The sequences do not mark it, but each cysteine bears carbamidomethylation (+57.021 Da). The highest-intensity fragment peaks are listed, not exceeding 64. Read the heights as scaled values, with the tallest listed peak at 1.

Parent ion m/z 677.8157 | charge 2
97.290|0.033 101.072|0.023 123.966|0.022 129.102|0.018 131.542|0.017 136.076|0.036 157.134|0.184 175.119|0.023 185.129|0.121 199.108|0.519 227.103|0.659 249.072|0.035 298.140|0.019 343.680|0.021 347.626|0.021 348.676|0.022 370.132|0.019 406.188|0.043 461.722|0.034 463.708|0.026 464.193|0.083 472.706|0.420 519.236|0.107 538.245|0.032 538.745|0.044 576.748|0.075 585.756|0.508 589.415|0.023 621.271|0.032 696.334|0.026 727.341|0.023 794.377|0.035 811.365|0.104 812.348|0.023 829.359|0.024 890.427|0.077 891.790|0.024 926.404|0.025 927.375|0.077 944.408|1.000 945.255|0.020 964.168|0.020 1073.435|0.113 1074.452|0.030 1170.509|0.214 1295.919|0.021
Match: IAPEPERGQQDD, fairly confident
Mods: none; Molecular formula: C55H87N17O23; Calculated mass: 1353.6161 Da; Precursor mass error: +0.6 ppm; Share of listed intensity explained: 81%; Bond coverage: 5 of 11; Protein's organism: Toxoplasma gondii
What each peak is:
- 249.072: y2+
- 944.408: y8+
- 472.706: y8++
- 1073.435: y9+
- 1170.509: y10+
- 585.756: y10++
- 621.271: y11++
- 185.129: b2+
- 926.404: y8-H2O+
- 927.375: y8-NH3+
- 463.708: y8-H2O++
- 464.193: y8-NH3++
- 576.748: y10-H2O++
- 157.134: a2+
- 199.108: int(PE-CO)
- 227.103: int(PE)
- 298.140: int(APE)
- 101.072: imm. Q

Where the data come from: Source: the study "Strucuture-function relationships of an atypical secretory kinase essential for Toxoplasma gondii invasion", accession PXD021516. The origin of the sample is Toxoplasma gondii GT1. The peptides result from digestion with trypsin. The instrument was Q Exactive Plus.